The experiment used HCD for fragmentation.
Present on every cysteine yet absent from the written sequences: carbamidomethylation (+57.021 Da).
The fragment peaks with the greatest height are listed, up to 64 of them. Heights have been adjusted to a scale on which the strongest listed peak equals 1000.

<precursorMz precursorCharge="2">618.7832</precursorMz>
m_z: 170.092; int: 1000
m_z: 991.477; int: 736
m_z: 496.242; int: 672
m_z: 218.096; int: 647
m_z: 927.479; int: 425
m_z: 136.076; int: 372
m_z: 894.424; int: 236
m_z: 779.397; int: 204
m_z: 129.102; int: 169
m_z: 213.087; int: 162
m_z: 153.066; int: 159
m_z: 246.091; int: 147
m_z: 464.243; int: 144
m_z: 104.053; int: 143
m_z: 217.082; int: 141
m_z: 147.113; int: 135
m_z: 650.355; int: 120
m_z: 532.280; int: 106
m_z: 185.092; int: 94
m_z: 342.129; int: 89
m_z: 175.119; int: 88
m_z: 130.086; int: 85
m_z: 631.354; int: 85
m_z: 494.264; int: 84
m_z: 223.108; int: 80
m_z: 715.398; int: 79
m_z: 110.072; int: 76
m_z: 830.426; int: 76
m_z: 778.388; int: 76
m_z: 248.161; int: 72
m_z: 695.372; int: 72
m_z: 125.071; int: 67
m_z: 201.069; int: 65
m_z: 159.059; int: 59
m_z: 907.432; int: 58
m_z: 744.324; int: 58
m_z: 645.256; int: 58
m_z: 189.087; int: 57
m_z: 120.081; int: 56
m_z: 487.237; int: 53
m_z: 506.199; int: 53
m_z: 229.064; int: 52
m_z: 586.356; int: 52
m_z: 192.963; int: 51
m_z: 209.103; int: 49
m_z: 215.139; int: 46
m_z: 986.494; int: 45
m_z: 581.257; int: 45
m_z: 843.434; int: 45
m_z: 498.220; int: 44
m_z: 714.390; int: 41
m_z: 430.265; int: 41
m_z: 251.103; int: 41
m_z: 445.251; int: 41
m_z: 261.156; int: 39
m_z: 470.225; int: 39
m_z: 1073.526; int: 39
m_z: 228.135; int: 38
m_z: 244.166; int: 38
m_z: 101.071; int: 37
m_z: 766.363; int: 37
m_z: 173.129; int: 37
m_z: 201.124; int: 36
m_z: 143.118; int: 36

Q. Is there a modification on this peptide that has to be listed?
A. Yes. To report: oxidation on M8.

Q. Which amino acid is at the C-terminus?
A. Lysine (K).

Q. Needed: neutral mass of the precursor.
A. 1235.552 Da, from (m/z − 1.00728) × 2.

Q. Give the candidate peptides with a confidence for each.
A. NMPDEGVM[Oxidation]VTK
Match probability: 0.99

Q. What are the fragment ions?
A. imm M 104.053, y1-18 129.102, y1-17 130.086, y1 147.113, internal-VT-28 173.129, internal-PD-28 185.092, internal-VT 201.124, internal-PD 213.087, a2 218.096, b2-17 229.064, b2 246.091, y2 248.161, internal-PDE 342.129, y4-64 430.265, y9-64^2+ 464.243, y9-18^2+ 487.237, y4 494.264, y9^2+ 496.242, internal-PDEGV 498.220, y6-64 586.356, internal-PDEGVM[Oxidation] 645.256, y6 650.355, y7-64 715.398, y7 779.397, y8-64 830.426, y8 894.424, y9-64 927.479, y9 991.477

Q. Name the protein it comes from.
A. Interleukin-1 receptor antagonist protein (IL1RN, P18510), residues 160 to 170.

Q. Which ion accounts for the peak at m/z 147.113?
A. The ion at m/z 147.113 is y1, corresponding to the last residue (K), charge 1+.

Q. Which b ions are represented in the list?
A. b2.